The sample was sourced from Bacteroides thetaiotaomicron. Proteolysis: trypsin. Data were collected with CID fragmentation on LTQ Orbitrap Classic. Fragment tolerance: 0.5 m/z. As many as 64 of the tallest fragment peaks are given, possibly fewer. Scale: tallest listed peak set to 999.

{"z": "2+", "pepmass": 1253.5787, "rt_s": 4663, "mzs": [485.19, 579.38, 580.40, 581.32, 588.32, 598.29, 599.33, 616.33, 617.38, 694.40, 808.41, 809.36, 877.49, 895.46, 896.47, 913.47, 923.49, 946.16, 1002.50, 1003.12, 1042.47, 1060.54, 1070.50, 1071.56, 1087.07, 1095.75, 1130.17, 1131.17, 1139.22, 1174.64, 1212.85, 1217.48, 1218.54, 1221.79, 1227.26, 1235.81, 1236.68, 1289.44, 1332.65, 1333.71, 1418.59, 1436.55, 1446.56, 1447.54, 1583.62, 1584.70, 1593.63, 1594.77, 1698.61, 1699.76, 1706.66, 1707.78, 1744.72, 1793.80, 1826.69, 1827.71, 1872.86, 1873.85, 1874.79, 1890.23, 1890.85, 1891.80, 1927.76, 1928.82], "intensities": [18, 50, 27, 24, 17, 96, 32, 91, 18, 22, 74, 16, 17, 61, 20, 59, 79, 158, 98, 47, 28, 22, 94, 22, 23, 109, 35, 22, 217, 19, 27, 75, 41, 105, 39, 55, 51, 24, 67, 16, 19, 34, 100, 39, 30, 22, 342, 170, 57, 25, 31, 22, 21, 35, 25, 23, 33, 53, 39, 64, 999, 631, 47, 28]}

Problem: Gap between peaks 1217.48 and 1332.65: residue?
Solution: A difference of 115.17 is observed; it matches aspartate (D), residue mass 115.03.

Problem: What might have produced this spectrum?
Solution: TQSWLPSIFNDFFDNDWM[+15.9949]VK
Estimated probability: 0.98
Not ruled out: none

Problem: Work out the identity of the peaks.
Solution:
485.19	b4-H2O
579.38	y4
588.32	a5
598.29	b5-H2O
616.33	b5
617.38	b5 iso1
694.40	y5
808.41	y6
809.36	y6 iso1
895.46	b8-H2O
913.47	b8
923.49	y7
946.16	y15^2+
1002.50	y16^2+
1042.47	b9-H2O
1060.54	b9
1070.50	y8
1071.56	y8 iso1
1095.75	y17^2+
1139.22	y18^2+
1174.64	b10
1217.48	y9
1218.54	y9 iso1
1289.44	b11
1332.65	y10
1333.71	y10 iso1
1418.59	b12-H2O
1436.55	b12
1446.56	y11
1447.54	y11 iso1
1583.62	b13
1584.70	b13 iso1
1593.63	y12
1594.77	y12 iso1
1698.61	b14
1699.76	b14 iso1
1706.66	y13
1707.78	y13 iso1
1793.80	y14
1872.86	y15-H2O
1873.85	y15-NH3
1874.79	y15-NH3 iso1
1890.85	y15
1891.80	y15 iso1
1927.76	b16
1928.82	b16 iso1